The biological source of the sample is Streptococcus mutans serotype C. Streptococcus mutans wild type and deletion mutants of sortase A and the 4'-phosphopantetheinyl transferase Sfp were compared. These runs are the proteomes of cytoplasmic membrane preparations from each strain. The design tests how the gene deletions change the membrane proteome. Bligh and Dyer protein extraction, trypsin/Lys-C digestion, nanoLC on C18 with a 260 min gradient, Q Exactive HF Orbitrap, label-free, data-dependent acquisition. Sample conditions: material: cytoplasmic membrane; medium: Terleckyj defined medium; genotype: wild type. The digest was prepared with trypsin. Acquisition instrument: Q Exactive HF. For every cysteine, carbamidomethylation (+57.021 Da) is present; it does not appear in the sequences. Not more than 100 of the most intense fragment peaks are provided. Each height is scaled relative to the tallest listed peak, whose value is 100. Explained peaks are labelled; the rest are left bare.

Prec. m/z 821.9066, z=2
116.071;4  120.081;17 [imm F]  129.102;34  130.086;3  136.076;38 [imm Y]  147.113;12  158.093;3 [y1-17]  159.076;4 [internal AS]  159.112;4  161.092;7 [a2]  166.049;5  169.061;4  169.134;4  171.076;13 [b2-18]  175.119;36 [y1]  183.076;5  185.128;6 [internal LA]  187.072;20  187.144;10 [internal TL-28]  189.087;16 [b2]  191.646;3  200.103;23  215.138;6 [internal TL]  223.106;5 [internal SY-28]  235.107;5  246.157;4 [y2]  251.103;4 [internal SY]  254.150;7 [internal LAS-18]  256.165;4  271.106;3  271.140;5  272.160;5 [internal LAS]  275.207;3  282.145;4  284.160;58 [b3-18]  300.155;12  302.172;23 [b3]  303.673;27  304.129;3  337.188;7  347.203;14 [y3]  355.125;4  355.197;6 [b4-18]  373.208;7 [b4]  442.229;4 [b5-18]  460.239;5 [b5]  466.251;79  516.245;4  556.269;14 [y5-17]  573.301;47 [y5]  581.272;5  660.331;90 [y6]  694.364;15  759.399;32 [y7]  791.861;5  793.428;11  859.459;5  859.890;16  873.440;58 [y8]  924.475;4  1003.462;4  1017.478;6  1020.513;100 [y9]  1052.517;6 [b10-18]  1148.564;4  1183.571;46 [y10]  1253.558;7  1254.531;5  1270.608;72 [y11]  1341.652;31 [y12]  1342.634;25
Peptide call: STLASYFNVSPETAR
Confidence in the match: 99%
Mods: none
Monoisotopic mass: 1641.7999 Da
Matched intensity: 67%
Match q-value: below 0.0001
Protein's organism: Streptococcus mutans
Order taken from the database: S1-T2, P11-E12